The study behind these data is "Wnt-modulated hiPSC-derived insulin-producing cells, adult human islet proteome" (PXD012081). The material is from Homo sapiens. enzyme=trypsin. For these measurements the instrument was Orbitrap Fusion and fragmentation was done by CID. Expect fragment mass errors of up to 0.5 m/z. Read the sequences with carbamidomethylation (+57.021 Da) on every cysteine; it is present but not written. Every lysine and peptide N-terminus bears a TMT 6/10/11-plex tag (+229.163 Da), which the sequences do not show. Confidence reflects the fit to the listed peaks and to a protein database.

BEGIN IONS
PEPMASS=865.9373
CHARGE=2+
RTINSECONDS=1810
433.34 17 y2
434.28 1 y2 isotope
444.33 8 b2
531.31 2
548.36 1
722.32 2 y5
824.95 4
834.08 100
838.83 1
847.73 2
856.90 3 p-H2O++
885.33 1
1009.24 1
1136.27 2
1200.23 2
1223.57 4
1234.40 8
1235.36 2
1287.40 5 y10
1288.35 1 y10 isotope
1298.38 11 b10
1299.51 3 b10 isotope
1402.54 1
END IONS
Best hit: VDSPM[Oxidation]AYSSN[Deamidated]GK (confidence 0.95); VDSP[Oxidation]MAYSSN[Deamidated]GK (confidence 0.05)
The site of the modification is ambiguous.
Calculated monoisotopic mass: 1729.8598 Da
Matched intensity: 28%
Bond coverage: 3 of 11
Protein: Occludin (OCLN, Q16625)
Location: 319-330
Protein's organism: Homo sapiens
Residues the ladder does not order: V1-D2, S3-Y7, S8-N10, G11-K12